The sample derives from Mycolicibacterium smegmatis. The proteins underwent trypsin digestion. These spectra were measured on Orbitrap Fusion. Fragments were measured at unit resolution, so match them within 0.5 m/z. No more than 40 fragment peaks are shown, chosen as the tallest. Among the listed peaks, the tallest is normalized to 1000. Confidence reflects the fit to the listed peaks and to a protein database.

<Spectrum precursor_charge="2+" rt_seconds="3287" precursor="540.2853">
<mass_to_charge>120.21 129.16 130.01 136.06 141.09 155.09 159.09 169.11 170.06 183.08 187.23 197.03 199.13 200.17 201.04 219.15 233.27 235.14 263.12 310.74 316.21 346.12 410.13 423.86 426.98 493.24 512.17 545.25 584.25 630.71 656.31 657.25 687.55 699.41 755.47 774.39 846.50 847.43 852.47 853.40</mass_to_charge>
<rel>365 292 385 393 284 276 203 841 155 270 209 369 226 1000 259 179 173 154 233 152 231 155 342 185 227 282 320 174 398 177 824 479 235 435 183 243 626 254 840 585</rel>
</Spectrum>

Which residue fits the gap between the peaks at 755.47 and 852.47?
Between the peaks lies a gap of 97.00, matching proline (P), for which the residue mass is 97.05.

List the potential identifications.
{"NLPVYFGNR": "99%"}

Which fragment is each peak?
a2 at 200.17 | y7 at 852.47 | y5 at 656.31 | y7 iso1 at 853.40 | immonium Y at 136.06 | immonium F at 120.21 | y4 at 493.24 | b7-NH3 at 774.39 | y7^2 at 426.98 | y6 at 755.47 | y3 at 346.12